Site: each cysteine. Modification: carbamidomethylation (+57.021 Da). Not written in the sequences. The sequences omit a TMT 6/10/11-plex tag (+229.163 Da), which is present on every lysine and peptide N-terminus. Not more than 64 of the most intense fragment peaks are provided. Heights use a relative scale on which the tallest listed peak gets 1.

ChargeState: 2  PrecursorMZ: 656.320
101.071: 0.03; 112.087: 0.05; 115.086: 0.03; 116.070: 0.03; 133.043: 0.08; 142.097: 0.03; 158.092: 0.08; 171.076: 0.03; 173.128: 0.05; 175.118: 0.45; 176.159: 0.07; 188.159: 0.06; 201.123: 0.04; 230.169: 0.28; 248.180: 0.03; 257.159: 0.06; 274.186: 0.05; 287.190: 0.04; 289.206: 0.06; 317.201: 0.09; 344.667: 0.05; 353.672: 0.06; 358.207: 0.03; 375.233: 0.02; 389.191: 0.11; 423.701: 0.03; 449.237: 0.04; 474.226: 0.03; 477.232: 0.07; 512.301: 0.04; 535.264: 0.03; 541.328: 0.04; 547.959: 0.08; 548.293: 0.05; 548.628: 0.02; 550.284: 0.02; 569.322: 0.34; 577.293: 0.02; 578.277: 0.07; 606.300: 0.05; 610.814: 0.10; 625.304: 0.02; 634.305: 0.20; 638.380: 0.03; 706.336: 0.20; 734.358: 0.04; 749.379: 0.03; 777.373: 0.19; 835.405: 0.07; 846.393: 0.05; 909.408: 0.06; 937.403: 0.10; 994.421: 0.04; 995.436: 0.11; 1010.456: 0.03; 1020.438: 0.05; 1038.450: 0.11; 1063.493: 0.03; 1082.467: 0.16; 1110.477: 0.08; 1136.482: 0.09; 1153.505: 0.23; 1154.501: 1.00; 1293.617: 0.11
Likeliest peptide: SCTQACTVR (0.99)
Calculated mass: 1310.6274 Da
Intensity explained: 43%
Observed mass: 1310.625 Da
Order not shown by the fragments: none
Fragment assignments: 101.071 = Q immonium | 112.087 = R-17 immonium | 133.043 = C(cam) immonium | 158.092 = y1-17 | 175.118 = y1 | 230.169 = whole tag | 257.159 = y2-17 | 274.186 = y2 | 289.206 = a1 | 317.201 = b1 | 358.207 = y3-17 | 375.233 = y3 | 449.237 = a2 | 477.232 = b2 | 535.264 = y4 | 550.284 = a3 | 578.277 = b3 | 606.300 = y5 | 706.336 = b4 | 734.358 = y6 | 749.379 = a5 | 777.373 = b5 | 835.405 = y7 | 909.408 = a6 | 937.403 = b6 | 995.436 = y8 | 1010.456 = a7 | 1020.438 = b7-18 | 1038.450 = b7

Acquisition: The sample was prepared from Nematostella vectensis. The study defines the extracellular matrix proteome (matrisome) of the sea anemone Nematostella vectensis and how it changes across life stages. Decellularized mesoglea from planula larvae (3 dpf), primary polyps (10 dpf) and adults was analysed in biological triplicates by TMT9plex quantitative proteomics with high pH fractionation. Sample details: material: decellularized mesoglea (extracellular matrix). Digestion was done with trypsin. Acquired on Q Exactive.